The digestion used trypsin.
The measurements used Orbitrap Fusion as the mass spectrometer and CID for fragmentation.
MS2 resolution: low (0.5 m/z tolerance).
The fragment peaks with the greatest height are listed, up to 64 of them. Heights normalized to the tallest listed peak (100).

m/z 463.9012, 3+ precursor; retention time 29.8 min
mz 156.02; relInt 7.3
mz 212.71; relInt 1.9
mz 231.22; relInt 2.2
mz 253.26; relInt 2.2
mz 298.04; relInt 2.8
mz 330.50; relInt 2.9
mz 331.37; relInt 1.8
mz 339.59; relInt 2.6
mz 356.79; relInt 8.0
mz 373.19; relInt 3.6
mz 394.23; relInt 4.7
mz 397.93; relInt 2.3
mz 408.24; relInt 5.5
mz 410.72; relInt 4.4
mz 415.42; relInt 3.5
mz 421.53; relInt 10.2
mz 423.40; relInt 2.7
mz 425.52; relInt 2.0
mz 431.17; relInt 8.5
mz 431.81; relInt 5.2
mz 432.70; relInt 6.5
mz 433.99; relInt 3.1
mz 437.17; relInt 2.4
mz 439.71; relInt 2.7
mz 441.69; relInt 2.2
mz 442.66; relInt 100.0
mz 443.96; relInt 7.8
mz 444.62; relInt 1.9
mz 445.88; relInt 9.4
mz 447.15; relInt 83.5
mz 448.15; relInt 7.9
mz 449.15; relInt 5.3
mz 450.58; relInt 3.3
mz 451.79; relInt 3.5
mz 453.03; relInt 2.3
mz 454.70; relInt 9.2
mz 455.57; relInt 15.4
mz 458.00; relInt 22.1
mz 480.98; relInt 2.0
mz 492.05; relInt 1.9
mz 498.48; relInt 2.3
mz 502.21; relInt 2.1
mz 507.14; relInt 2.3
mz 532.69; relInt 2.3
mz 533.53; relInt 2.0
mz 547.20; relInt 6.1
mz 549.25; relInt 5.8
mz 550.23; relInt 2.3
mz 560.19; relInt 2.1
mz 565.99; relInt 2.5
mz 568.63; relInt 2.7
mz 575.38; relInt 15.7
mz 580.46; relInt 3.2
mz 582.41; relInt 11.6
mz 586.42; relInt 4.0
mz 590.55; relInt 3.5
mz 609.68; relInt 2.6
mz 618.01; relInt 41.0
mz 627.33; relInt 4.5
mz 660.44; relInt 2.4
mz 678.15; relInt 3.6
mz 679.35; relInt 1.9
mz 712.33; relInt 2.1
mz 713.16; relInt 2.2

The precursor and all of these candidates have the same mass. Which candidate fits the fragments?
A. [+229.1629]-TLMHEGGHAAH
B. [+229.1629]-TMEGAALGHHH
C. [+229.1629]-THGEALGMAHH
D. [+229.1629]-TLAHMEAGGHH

The answer is A.

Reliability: high, 99%
Peak identities:
m/z 618.01: b(10)++
m/z 458.00: prec-H2O+++
m/z 575.38: b(3)
m/z 582.41: b(9)++
m/z 421.53: b(5)++
m/z 356.79: b(4)++
m/z 156.02: y(1)
m/z 549.25: y(6)
m/z 298.04: y(3)
m/z 550.23: y(6) isotope
m/z 712.33: b(4)